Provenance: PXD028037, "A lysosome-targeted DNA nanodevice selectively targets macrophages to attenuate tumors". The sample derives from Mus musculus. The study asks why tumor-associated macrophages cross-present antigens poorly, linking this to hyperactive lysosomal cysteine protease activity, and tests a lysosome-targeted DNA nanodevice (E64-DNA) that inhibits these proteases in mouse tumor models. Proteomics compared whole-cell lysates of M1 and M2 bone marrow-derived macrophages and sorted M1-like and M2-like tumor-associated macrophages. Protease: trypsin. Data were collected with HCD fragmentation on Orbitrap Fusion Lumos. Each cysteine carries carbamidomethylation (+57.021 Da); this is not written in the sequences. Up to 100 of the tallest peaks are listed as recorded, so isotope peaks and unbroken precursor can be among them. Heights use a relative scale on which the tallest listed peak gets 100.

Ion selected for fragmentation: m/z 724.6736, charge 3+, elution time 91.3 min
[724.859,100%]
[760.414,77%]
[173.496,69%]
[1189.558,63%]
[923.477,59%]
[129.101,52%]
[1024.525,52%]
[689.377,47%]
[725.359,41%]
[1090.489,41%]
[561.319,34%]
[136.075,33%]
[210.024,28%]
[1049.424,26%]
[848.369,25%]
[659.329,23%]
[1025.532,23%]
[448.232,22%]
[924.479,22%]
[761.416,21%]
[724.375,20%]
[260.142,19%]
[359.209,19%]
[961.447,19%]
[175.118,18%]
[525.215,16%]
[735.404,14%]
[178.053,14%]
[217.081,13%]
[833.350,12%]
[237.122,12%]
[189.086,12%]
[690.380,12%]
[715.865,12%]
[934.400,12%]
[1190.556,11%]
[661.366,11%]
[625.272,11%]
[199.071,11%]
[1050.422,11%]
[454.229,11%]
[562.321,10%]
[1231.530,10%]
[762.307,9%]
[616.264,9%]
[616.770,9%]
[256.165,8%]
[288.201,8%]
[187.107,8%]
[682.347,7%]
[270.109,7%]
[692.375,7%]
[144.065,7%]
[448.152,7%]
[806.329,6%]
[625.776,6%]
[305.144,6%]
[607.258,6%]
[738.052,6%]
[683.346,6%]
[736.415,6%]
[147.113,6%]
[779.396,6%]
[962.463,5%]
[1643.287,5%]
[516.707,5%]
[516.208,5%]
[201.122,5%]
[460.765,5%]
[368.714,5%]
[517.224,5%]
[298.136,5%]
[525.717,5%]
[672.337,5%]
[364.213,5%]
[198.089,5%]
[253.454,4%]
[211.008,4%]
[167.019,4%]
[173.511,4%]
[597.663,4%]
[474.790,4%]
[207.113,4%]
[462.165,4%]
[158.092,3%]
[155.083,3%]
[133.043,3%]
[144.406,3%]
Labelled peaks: 760.414 is y6; 923.477 is y7; 1024.525 is y8; 689.377 is y5; 561.319 is y4; 136.075 is imm Y; 1049.424 is b9; 1025.532 is y8 M+1; 448.232 is y3; 924.479 is y7 M+1; 761.416 is y6 M+1; 175.118 is y1; 525.215 is b9^2; 217.081 is b2; 189.086 is a2; 690.380 is y5 M+1; 934.400 is b8; 625.272 is b11^2; 199.071 is b2-18; 1050.422 is b9 M+1; 562.321 is y4 M+1; 1231.530 is b11-18; 616.264 is b11-18^2; 616.770 is b11-18^2 M+1; 288.201 is y2; 270.109 is b3-18; 448.152 is b4; 806.329 is b7; 625.776 is b11^2 M+1; 516.707 is b9-17^2; 516.208 is b9-18^2; 201.122 is VT internal; 525.717 is b9^2 M+1; 158.092 is y1-17; 133.043 is imm C(cam)
Proposed peptide: DTACKETQDVTYAQLCIR
Chance of being right: 99%
Elemental formula: C89H146N26O33S2; Precursor error: +0.1 ppm; Backbone bonds with an ion: 13 of 17; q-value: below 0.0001; Source protein: Leukocyte immunoglobulin-like receptor subfamily B member 4A (Lilrb4a, Q64281); Taxon: Mus musculus; Neutral mass: 2170.999 Da
Probable co-eluting peptide: MKVELCSFSGYK, 2+, precursor 724.85. Ions: 147.113 is y1; 260.142 is b2; 359.209 is b3; 454.229 is y4; 961.447 is y8; 1090.489 is y9; 1189.558 is y10